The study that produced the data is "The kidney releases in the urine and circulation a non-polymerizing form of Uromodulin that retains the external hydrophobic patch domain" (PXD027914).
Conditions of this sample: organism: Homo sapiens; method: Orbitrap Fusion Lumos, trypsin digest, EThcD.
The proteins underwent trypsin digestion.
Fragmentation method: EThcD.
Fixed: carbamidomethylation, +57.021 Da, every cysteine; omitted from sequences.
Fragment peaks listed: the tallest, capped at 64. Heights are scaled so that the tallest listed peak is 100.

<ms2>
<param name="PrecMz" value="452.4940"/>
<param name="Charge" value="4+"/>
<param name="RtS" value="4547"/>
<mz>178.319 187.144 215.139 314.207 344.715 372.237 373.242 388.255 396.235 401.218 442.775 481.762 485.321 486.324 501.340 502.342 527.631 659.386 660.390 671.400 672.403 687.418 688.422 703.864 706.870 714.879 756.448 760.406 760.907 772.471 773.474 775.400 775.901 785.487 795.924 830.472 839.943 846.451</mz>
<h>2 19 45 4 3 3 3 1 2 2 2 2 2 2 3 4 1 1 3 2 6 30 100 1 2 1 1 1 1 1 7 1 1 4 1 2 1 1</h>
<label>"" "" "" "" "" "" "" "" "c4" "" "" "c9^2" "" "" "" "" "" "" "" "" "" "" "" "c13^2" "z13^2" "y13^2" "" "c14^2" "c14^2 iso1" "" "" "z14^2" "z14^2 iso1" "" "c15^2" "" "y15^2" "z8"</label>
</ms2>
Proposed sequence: AGLHSLTQHLAMELASK, fairly high, 90%
Elemental formula: C78H131N23O24S | Calculated mass: 1805.9458 Da | Mass error: +0.6 ppm | Share of listed intensity explained: 6% | Backbone bonds with an ion: 7 of 16 | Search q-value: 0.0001 | Observed mass: 1805.947 Da | Residues the ladder does not order: A1-G2, S5-H9, L10-E13, S16-K17